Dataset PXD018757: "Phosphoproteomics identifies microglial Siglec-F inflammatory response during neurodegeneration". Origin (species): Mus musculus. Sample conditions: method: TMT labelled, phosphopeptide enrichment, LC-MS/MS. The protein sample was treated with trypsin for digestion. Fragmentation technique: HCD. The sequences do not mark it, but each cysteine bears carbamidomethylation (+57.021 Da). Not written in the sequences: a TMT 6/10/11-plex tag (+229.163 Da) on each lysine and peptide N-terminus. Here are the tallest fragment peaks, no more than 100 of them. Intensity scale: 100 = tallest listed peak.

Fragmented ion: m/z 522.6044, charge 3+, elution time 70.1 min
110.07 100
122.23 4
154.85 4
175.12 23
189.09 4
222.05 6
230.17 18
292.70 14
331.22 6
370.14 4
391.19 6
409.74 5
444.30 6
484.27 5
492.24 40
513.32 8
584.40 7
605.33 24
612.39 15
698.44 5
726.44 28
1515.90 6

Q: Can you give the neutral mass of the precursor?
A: 1564.791 Da, where the mass equals 3 times (m/z − 1.00728).

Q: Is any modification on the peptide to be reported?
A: Yes; phosphorylation on S3.

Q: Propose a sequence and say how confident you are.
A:
1) TLS[Phospho]VNHLTSER 0.99

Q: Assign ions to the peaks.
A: {"110.07": "immonium H", "175.12": "y(1)", "189.09": "int TS", "230.17": "intact tag", "331.22": "b(1)", "391.19": "y(3)", "444.30": "b(2)", "492.24": "y(4)", "513.32": "b(3)-H3PO4", "605.33": "y(5)", "612.39": "b(4)-H3PO4", "726.44": "b(5)-H3PO4"}